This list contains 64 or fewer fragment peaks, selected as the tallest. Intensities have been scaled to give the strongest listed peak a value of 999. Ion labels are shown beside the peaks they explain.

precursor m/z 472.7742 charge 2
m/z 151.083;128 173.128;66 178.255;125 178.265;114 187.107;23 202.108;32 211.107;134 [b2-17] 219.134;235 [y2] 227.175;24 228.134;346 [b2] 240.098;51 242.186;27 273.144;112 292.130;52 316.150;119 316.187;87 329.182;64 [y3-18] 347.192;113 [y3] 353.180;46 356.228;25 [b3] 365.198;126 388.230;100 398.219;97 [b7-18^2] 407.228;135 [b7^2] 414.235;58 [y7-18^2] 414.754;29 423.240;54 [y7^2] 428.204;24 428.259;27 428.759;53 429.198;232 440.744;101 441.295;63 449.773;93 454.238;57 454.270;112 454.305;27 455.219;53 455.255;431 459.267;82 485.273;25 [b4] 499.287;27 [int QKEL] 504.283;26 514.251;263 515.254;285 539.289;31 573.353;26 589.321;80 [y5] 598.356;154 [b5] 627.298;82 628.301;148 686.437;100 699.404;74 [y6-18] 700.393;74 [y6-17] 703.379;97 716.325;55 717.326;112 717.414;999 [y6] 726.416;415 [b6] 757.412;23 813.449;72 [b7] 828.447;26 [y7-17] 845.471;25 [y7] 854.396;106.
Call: VQKELQSI 99%
Modifications: none
Molecular formula: C41H73N11O14
Error: +0.0 ppm
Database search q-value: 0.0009
Protein: Microtubule-actin cross-linking factor 1, isoforms 1/2/3/4/5 (MACF1, Q9UPN3)
Protein positions: 4658-4665
Species: Homo sapiens
Precursor neutral mass: 943.534 Da
Order not shown by the fragments: none
Probably mixed in: AEVEPTPEA [z=2] - y3 316.150, b4 429.198, y5 514.251, b6 627.298

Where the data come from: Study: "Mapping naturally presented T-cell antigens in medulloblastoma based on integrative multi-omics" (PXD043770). Species of origin: Homo sapiens. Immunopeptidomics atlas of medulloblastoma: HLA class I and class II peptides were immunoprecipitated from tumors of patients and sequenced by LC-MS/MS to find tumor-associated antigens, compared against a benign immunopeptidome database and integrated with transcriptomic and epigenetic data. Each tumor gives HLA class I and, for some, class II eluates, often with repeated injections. Experimental condition: material: brain tumor tissue; clinical group: medulloblastoma; extract: HLA class I immunoprecipitation (W6/32). No protease step here; the peptides were measured undigested. Precursors were fragmented using CID; instrument: Orbitrap Fusion Lumos.